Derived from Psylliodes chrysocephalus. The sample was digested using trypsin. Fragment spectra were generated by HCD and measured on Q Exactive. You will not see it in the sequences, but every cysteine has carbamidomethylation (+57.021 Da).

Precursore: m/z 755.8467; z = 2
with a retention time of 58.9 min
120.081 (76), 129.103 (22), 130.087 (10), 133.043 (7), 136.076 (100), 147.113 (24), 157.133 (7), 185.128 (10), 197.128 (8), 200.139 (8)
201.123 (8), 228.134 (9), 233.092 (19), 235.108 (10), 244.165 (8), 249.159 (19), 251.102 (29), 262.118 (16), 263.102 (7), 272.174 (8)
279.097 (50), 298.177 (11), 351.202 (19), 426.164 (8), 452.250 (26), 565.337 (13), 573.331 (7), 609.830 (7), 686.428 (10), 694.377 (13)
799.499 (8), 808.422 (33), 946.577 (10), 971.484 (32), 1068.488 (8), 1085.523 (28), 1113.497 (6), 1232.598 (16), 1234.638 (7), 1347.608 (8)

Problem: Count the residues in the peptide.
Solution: The peptide is 12 residues long.

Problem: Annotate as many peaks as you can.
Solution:
* 147.113 = y1 +K
* 351.202 = y3 +GF
* 452.250 = y4 +T
* 565.337 = y5 +L
* 694.377 = y6 +E
* 808.422 = y7 +N
* 971.484 = y8 +Y
* 1085.523 = y9 +N
* 1232.598 = y10 +F
* 1347.608 = y11 +D
* 279.097 = b2 +YD
* 426.164 = b3 +F
* 129.103 = y1-H2O
* 130.087 = y1-NH3
* 1068.488 = y9-NH3
* 251.102 = a2
* 235.108 = int DF-CO
* 262.118 = int FN
* 263.102 = int DF
* 120.081 = Imm-F
* 136.076 = Imm-Y

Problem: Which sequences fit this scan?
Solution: YDFNYNELTGFK (0.99)

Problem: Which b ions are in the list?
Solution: b2 and b3.